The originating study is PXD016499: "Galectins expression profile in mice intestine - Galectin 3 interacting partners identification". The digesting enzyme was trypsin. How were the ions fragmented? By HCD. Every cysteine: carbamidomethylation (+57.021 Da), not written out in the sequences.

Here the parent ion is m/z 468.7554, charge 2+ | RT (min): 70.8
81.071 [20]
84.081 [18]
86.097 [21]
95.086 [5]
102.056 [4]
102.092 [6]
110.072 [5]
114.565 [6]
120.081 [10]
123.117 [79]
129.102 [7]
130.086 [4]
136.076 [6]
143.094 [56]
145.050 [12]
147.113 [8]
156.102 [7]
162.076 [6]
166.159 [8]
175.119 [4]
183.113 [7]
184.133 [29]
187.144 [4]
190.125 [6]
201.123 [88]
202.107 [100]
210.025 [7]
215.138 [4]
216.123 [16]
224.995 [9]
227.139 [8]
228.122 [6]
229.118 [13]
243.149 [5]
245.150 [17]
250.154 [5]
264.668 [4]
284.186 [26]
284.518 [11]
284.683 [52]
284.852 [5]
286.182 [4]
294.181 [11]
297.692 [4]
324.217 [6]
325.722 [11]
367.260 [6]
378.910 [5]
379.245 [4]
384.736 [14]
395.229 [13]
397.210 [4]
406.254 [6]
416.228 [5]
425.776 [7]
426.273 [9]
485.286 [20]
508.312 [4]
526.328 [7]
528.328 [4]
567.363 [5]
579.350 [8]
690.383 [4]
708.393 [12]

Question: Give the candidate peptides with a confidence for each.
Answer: DLEAITFK, probability 99%

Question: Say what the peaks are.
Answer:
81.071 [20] ?
84.081 [18] Imm-K-NH3
86.097 [21] Imm-L/I
95.086 [5] ?
102.056 [4] Imm-E
102.092 [6] ?
110.072 [5] ?
114.565 [6] ?
120.081 [10] Imm-F
123.117 [79] ?
129.102 [7] y1-H2O
130.086 [4] y1-NH3
136.076 [6] ?
143.094 [56] ?
145.050 [12] ?
147.113 [8] y1
156.102 [7] ?
162.076 [6] ?
166.159 [8] ?
175.119 [4] ?
183.113 [7] ?
184.133 [29] ?
187.144 [4] ?
190.125 [6] ?
201.123 [88] a2
202.107 [100] ?
210.025 [7] ?
215.138 [4] ?
216.123 [16] ?
224.995 [9] ?
227.139 [8] ?
228.122 [6] ?
229.118 [13] b2
243.149 [5] ?
245.150 [17] ?
250.154 [5] ?
264.668 [4] ?
284.186 [26] ?
284.518 [11] ?
284.683 [52] ?
284.852 [5] ?
286.182 [4] ?
294.181 [11] y2
297.692 [4] ?
324.217 [6] ?
325.722 [11] ?
367.260 [6] ?
378.910 [5] ?
379.245 [4] ?
384.736 [14] ?
395.229 [13] y3
397.210 [4] ?
406.254 [6] ?
416.228 [5] ?
425.776 [7] ?
426.273 [9] ?
485.286 [20] ?
508.312 [4] y4
526.328 [7] ?
528.328 [4] ?
567.363 [5] ?
579.350 [8] y5
690.383 [4] y6-H2O
708.393 [12] y6

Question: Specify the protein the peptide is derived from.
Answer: Calpain-1 catalytic subunit (Capn1, O35350), residues 259 to 266.